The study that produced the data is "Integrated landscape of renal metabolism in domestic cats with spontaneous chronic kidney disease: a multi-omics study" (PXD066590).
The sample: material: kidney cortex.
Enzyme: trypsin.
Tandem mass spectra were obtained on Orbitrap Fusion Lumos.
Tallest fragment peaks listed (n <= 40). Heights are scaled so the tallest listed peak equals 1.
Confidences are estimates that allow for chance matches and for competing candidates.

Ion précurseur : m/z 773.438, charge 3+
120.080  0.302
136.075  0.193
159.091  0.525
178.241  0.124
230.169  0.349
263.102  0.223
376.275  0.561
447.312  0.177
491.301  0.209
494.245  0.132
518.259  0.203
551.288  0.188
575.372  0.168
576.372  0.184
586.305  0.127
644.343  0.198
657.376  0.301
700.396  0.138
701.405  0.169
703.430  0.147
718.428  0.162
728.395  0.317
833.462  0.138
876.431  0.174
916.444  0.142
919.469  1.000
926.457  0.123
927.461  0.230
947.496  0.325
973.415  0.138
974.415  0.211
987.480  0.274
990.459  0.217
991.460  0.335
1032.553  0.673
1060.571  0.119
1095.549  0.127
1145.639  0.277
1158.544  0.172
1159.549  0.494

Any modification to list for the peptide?
Yes, namely a TMT 6/10/11-plex tag on the N-terminus and a TMT 6/10/11-plex tag on K16.

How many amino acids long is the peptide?
Number of residues: 16.

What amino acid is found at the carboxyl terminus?
Lysine (K)

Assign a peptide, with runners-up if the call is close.
[TMT6plex]-EQGLFDLIIINDNLDK[TMT6plex]
Reliability: 0.99

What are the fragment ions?
- 376.275: y1
- 491.301: y2
- 718.428: y4
- 833.462: y5
- 947.496: y6
- 1060.571: y7
- 657.376: b4
- 919.469: b6
- 1032.553: b7
- 1145.639: b8
- 701.405: y4-17
- 263.102: internal-FD
- 120.080: F immonium
- 230.169: intact tag

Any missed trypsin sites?
No missed sites.

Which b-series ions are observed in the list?
b4, b6, b7 and b8.